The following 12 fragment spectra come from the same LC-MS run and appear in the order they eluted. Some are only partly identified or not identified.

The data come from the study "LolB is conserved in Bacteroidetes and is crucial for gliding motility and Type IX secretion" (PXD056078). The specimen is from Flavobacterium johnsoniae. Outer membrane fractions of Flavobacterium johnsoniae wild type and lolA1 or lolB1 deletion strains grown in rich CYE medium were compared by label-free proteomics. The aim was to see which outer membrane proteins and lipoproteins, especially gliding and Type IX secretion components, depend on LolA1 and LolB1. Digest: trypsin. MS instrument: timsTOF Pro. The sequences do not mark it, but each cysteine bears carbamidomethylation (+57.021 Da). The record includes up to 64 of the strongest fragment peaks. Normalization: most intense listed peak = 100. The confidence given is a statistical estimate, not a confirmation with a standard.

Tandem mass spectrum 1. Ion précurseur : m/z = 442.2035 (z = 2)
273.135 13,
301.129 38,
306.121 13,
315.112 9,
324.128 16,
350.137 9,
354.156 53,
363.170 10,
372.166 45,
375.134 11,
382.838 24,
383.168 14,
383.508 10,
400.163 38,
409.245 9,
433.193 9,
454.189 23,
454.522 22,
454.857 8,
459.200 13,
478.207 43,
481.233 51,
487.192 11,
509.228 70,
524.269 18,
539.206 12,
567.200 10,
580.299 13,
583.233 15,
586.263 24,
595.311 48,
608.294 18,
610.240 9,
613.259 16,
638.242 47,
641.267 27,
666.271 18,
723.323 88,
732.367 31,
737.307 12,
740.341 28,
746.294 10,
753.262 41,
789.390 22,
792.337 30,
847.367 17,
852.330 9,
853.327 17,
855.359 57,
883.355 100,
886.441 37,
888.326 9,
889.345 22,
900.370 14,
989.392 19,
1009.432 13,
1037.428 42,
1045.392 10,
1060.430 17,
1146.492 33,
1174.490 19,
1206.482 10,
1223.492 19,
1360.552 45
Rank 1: not identified

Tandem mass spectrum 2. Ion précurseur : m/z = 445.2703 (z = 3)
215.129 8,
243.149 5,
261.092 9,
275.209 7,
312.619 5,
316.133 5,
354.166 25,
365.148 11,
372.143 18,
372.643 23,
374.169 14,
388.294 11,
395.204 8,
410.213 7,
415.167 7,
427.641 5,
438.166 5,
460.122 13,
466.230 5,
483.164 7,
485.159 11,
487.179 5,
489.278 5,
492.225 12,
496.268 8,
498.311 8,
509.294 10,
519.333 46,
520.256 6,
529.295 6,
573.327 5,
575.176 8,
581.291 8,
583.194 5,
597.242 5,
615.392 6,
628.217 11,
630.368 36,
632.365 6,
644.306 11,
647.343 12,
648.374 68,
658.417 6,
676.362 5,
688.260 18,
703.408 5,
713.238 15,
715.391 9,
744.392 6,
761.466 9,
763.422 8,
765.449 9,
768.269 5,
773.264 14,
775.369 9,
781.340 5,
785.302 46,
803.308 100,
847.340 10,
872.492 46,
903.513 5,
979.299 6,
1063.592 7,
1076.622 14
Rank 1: unidentified

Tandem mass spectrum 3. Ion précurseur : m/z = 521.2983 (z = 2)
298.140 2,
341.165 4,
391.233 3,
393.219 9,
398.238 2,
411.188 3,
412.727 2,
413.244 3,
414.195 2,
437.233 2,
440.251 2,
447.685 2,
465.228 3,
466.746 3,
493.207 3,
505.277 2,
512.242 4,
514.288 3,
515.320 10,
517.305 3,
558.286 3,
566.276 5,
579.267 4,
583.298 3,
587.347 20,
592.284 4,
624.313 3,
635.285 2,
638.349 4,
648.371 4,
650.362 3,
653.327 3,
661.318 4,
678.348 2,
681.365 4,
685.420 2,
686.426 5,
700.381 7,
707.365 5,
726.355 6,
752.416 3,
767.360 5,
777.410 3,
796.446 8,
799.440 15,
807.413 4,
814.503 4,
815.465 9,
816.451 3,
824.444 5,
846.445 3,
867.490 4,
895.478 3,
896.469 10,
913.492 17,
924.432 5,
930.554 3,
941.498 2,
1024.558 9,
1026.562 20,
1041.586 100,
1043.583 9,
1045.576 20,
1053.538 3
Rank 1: no peptide assigned

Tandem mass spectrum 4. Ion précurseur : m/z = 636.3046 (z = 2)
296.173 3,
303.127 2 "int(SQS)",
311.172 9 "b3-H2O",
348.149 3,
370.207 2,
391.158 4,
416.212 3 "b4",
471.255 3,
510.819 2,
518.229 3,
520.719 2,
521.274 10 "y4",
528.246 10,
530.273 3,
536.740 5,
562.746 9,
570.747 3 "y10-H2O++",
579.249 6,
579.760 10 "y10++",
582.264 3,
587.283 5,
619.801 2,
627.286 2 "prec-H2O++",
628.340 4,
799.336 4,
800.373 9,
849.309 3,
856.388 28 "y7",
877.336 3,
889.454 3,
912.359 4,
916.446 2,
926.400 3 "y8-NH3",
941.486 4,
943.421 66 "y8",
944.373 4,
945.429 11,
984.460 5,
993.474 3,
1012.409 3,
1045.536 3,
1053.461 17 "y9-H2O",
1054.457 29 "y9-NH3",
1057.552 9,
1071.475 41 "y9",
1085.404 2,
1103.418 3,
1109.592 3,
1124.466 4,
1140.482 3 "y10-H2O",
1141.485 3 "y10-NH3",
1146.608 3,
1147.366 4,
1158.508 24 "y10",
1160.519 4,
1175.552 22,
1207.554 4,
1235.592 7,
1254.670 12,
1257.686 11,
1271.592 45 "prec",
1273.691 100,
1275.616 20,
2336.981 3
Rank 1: ISQSGYDCLTK
Probability: 95%
Next best: -

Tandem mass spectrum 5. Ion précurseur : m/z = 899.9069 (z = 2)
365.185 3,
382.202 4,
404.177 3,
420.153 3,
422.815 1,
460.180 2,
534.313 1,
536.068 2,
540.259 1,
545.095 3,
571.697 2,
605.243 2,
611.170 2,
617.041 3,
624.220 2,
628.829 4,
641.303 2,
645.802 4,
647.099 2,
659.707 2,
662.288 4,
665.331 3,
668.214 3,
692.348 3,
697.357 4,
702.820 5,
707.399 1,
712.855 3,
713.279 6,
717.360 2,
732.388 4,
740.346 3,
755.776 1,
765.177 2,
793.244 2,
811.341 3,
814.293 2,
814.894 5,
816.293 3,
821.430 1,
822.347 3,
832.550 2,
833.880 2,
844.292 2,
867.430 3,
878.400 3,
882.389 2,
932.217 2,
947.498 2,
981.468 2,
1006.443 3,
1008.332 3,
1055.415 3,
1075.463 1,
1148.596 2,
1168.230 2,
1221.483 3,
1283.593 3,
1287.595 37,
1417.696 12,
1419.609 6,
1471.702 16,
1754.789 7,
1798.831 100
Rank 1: not identified

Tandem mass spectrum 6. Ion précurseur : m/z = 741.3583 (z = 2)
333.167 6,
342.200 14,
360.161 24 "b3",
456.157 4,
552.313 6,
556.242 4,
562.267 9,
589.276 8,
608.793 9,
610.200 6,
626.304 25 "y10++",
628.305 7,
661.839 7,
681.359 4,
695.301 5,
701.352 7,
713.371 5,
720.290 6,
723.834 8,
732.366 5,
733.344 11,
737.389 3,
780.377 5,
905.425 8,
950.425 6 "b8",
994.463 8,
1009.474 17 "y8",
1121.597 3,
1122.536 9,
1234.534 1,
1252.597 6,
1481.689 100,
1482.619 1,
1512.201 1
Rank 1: MVEINDTFKNDR
Probability: 65%
Next best: -

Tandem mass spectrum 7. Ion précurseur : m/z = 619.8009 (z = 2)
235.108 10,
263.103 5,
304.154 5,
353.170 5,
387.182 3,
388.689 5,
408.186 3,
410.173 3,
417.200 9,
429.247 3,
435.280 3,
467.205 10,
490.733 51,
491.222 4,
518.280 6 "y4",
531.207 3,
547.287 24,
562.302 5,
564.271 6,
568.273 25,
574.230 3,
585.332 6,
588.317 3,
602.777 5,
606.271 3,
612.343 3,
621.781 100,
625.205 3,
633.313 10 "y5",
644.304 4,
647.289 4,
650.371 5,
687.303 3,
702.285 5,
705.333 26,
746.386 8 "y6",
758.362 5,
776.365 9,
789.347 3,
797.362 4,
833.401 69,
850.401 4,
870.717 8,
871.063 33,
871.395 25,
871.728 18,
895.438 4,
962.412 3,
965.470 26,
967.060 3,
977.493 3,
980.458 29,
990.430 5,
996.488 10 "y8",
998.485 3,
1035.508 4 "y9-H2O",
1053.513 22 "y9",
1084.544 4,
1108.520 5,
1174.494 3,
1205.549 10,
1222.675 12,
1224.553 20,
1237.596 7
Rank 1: NAGYSIDEELK
Probability: 85%
Next best: -
From protein: Beta-glucosidase (SAMN05444388_104193, A0A1M5MJ24)
Organism: Flavobacterium johnsoniae

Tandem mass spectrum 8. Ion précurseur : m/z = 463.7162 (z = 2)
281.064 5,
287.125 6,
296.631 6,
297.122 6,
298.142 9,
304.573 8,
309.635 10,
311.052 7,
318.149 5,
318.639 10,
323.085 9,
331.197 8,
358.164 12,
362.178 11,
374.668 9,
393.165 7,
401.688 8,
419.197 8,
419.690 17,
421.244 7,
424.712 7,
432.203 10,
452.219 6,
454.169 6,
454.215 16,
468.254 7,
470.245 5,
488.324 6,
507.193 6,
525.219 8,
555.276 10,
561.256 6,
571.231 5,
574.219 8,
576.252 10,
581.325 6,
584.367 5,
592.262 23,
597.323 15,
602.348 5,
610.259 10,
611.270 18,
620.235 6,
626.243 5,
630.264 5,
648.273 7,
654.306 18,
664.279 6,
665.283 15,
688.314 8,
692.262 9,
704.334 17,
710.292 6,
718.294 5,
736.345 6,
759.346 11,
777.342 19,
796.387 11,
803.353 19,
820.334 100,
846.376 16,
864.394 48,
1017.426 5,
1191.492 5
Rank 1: unidentified

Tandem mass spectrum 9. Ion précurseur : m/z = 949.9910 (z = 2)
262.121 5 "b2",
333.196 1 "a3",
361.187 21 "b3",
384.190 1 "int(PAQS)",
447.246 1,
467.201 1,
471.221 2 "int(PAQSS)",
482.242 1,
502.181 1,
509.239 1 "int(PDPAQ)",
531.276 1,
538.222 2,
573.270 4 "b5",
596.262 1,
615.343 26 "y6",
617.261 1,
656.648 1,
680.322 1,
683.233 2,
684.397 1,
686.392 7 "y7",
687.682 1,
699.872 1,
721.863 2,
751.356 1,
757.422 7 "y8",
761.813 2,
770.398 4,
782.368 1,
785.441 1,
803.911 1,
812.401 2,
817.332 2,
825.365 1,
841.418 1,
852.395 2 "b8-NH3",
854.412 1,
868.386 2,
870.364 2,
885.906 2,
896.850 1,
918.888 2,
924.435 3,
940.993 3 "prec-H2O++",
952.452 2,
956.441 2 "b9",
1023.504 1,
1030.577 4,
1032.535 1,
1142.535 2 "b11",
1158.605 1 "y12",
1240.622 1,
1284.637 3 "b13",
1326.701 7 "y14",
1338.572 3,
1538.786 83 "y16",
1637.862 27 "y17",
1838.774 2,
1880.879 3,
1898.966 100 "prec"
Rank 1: NFVPDPAQSSVAAPAAQTK
Probability: 90%
Next best: -

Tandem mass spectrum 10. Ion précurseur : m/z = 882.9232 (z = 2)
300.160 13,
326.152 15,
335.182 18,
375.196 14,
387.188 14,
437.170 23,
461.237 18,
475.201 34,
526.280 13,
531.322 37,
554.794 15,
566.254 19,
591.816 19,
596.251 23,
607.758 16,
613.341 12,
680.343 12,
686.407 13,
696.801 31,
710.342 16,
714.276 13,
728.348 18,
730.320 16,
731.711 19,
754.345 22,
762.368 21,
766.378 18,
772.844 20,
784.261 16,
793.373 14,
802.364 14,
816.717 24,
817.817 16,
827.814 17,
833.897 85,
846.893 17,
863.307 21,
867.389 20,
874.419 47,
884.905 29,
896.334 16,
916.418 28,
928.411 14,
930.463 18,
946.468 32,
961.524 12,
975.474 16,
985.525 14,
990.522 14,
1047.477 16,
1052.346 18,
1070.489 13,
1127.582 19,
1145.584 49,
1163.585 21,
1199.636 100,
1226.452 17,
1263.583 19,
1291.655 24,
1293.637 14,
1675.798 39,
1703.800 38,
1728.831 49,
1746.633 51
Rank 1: no reliable match

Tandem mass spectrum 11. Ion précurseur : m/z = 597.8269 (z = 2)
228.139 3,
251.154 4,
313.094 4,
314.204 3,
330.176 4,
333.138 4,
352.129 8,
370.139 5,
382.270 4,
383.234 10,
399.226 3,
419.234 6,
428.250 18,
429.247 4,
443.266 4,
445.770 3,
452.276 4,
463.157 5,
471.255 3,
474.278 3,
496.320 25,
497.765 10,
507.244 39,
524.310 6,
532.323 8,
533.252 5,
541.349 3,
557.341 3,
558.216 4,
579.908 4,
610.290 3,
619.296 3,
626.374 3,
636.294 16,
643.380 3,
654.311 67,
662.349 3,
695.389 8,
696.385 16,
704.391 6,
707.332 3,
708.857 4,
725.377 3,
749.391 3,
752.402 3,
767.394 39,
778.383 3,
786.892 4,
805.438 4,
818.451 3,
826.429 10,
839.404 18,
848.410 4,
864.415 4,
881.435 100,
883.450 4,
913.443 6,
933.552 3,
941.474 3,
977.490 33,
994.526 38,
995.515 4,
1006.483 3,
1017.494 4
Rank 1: no reliable match

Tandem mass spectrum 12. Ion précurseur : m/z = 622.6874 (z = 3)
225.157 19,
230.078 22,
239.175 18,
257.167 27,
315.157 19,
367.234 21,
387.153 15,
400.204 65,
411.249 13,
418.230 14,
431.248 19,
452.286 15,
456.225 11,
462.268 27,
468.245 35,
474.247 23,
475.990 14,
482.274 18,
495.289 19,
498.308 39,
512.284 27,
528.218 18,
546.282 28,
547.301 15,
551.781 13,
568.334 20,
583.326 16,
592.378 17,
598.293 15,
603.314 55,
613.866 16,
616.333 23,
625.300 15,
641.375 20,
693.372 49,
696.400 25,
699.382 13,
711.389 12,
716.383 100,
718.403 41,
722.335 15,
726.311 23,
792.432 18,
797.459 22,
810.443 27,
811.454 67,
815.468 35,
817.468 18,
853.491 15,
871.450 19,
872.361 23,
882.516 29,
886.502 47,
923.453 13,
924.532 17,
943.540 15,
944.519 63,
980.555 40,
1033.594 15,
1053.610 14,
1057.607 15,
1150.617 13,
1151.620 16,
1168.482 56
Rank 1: no confident match